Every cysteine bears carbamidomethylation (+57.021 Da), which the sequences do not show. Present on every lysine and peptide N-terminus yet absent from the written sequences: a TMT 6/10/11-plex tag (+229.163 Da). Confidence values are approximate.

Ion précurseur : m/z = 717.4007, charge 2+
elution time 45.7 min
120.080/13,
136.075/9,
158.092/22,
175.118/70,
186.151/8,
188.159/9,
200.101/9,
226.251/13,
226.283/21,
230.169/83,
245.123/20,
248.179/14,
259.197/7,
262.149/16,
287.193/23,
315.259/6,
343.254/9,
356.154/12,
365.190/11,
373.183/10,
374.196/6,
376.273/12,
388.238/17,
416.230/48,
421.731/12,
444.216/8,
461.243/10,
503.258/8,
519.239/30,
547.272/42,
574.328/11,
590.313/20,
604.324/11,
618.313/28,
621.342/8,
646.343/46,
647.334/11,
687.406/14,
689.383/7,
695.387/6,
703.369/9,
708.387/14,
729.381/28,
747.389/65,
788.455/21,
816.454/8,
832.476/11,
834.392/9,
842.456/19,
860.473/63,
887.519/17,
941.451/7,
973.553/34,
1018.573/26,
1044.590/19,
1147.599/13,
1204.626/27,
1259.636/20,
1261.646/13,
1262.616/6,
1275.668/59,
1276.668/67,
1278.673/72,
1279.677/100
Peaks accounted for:
175.118 y1
262.149 y2
461.243 y4
574.328 y5
687.406 y6
788.455 y7
887.519 y8
1018.573 y9
1147.599 y10
287.193 b1
416.230 b2
547.272 b3
646.343 b4
747.389 b5
860.473 b6
973.553 b7
1044.590 b8
158.092 y1-NH3
245.123 y2-NH3
373.183 y3-NH3
444.216 y4-NH3
729.381 b5-H2O
842.456 b6-H2O
259.197 a1
388.238 a2
832.476 a6
708.387 prec-H2O²⁺
200.101 internal AQ
230.169 cleaved tag
First choice: GEMVTILAQSR, near certain
Mods: only the fixed ones
Theoretical neutral mass: 1432.7911 Da
Precursor error: -3.0 ppm
Cleavages seen: 10 of 10
Protein: Tight junction protein 2 (TJP2, Q9UDY2)
Location: 581-591
Species: Homo sapiens
Stretches of unproven order: none

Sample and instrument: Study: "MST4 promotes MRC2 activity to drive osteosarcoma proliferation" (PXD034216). The sample originates from Homo sapiens. Conditions of this sample: strain: SaOS-2; material: osteosarcoma cells; tmt mix: MST4 overexpression and empty vector control, three replicates each. Protein digestion was performed with trypsin. MS instrument: Orbitrap Fusion | fragmentation: HCD.